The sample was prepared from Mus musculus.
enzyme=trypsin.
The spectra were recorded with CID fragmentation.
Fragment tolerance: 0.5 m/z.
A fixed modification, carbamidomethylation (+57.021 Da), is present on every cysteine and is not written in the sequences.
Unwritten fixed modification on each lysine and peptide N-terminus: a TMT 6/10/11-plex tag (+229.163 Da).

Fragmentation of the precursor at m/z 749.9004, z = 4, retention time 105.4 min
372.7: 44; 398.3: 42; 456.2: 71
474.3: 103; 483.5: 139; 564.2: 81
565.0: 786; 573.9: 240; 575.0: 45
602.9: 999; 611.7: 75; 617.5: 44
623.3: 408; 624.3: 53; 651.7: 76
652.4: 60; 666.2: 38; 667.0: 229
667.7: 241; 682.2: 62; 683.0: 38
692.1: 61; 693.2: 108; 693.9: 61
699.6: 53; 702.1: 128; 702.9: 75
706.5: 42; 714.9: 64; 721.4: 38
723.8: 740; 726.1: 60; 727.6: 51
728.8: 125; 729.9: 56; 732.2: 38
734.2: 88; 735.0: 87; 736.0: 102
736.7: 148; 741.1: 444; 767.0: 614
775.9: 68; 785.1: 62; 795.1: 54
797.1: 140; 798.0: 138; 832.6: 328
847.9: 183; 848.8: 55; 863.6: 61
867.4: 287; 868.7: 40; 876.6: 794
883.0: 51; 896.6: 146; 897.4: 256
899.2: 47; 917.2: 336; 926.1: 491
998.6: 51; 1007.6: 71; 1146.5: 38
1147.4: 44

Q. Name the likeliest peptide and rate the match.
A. {"IIPEISTYVGTFLEGCQDDPKR": "99%"}

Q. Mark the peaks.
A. y8^2+ (602.9), b9^2+ (623.3), y9^2+ (667.7), y10^2+ (723.8), b12-H2O^2+ (767.0), b12^2+ (775.9), b13^2+ (832.6), y12^2+ or y20^3+ (847.9), y13-H2O^2+ (867.4), y13^2+ (876.6), b14^2+ (897.4), y14^2+ (926.1), y15^2+ (1007.6)